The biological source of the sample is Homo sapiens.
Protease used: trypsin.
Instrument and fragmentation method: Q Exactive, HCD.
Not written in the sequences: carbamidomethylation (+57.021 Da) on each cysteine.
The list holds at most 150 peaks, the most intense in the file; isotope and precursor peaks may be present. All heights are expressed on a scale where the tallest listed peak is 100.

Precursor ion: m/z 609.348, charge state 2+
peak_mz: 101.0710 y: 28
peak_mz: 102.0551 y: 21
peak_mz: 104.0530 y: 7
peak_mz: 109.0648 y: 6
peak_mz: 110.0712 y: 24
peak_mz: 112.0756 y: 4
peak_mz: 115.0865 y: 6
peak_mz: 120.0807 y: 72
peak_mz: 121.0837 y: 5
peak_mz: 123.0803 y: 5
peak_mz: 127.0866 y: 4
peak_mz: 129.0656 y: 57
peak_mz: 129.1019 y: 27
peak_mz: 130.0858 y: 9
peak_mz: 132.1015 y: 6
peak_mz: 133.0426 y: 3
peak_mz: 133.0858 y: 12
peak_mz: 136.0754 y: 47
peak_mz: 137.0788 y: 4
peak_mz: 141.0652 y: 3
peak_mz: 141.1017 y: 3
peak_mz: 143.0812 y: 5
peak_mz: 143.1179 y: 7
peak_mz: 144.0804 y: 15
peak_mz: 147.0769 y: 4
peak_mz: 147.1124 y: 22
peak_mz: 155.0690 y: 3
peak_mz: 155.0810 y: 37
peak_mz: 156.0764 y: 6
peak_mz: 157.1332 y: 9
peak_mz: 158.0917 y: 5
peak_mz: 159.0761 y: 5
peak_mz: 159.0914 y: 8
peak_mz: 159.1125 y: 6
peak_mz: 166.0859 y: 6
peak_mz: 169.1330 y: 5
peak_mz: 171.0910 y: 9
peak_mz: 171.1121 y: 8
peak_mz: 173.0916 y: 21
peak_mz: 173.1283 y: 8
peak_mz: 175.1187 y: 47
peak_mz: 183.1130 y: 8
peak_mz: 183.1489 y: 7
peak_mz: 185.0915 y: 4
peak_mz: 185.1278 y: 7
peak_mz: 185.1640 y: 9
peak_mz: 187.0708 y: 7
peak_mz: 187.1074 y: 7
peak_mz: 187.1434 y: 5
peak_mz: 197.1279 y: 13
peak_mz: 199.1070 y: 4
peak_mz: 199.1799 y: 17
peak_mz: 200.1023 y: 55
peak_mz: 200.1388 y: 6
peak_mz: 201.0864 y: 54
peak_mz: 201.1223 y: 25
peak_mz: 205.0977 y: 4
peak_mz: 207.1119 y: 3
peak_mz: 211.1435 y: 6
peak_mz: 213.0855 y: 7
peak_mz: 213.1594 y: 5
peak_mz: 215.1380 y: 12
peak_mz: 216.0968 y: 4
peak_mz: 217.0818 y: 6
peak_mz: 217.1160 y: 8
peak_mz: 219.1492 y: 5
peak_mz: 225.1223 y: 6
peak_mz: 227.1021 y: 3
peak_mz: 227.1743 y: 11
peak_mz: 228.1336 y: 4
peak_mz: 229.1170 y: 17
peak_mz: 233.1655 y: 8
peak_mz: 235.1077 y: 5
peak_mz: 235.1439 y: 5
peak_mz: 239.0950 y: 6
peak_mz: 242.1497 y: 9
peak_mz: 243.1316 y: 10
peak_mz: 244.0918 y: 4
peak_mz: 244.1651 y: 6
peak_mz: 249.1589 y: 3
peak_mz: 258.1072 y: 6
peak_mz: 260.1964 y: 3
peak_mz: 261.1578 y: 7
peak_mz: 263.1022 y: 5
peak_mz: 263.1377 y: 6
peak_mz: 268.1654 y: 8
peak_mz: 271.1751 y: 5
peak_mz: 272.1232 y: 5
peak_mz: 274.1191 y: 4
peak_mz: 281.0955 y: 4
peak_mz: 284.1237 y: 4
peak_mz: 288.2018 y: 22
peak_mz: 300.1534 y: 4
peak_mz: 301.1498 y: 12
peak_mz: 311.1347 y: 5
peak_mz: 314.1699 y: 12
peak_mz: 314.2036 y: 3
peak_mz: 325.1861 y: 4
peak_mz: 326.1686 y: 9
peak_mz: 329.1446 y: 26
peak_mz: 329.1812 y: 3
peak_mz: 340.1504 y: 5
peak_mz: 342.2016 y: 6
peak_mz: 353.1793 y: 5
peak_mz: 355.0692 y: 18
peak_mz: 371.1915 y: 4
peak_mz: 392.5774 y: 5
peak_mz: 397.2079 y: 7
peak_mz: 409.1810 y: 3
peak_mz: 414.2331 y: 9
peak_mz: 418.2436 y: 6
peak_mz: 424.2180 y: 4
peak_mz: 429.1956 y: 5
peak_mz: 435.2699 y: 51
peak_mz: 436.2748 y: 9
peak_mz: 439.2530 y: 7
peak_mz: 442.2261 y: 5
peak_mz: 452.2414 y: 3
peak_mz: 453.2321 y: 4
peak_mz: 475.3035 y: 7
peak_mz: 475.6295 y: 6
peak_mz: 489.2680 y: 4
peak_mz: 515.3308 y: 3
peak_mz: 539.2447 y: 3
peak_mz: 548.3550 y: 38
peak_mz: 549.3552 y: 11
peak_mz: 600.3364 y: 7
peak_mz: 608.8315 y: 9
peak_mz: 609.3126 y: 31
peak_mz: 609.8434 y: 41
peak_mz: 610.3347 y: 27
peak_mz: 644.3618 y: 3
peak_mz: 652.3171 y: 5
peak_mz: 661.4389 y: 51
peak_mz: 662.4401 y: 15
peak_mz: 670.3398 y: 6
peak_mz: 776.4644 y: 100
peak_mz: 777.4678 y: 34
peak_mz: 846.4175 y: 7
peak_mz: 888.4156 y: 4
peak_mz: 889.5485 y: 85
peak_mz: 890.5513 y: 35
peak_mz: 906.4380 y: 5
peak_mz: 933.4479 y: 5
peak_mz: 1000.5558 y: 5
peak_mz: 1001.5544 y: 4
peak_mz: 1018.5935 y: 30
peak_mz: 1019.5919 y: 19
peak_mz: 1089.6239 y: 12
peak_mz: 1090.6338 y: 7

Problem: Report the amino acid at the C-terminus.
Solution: It is arginine (R).

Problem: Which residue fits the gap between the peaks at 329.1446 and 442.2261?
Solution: The match is leucine or isoleucine (L/I): gap 113.0815, residue mass 113.0841.

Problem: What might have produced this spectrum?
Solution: GAAELDLIFLR
Estimated confidence: secure, 99%

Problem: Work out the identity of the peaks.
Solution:
- a2, 101.0710
- imm E, 102.0551
- internal AA-CO, 115.0865
- imm F, 120.0807
- imm F isotope, 121.0837
- b2, 129.0656
- internal AA, 143.0812
- y1-NH3, 158.0917
- internal AE-CO, 173.0916
- y1, 175.1187
- internal LI-CO, 199.1799
- b3, 200.1023
- internal AE, 201.0864
- internal LD-CO, 201.1223
- internal EL-CO, 215.1380
- internal EL-H2O, 225.1223
- internal LI, 227.1743
- internal LD, 229.1170
- internal IF-CO, 233.1655
- internal EL, 243.1316
- internal IF, 261.1578
- y2-NH3, 271.1751
- internal AAE, 272.1232
- y2, 288.2018
- a4, 301.1498
- b4-H2O, 311.1347
- internal AEL, 314.1699
- b4, 329.1446
- internal LDL, 342.2016
- a5, 414.2331
- y3-NH3, 418.2436
- b5-H2O, 424.2180
- internal AELD, 429.1956
- y3, 435.2699
- y3 isotope, 436.2748
- b5, 442.2261
- internal DLIF, 489.2680
- b6-H2O, 539.2447
- y4, 548.3550
- y4 isotope, 549.3552
- parent-H2O²⁺, 600.3364
- y5, 661.4389
- y5 isotope, 662.4401
- b7, 670.3398
- y6, 776.4644
- y6 isotope, 777.4678
- y7, 889.5485
- y7 isotope, 890.5513
- y8, 1018.5935
- y8 isotope, 1019.5919
- y9, 1089.6239
- y9 isotope, 1090.6338